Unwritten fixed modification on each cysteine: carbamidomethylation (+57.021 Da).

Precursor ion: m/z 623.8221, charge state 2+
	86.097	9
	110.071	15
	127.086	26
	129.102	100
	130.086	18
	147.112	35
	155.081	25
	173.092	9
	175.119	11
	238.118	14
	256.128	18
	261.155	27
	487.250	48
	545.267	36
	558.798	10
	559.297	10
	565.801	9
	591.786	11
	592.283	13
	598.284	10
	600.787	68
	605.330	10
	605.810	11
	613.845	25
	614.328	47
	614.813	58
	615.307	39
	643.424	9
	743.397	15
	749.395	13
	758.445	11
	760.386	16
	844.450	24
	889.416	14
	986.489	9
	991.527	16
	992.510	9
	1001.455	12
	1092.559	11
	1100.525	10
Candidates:
  GPTFTKQPENK (confidence 99%)
Chemical formula: C55H87N15O18 | Protein: Contactin (A0A7M7Q6K3) | Position in protein: 190-200 | Species: Nasonia vitripennis | Residues the ladder does not order: G1-P2, P8-E9
Peaks accounted for:
147.112  y1
261.155  y2
487.250  y4
615.307  y5
743.397  y6
844.450  y7
991.527  y8
1092.559  y9
155.081  b2
256.128  b3
760.386  b7
986.489  b9
1100.525  b10
129.102  y1-H2O
130.086  y1-NH3
598.284  y5-NH3
238.118  b3-H2O
614.328  b6-H2O
127.086  a2
614.813  prec-H2O++

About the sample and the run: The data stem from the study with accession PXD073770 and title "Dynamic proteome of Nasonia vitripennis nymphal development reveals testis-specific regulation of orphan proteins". Material from Nasonia vitripennis was analysed. Enzyme used for proteolysis: trypsin. The experiment used Q Exactive HF as its mass spectrometer.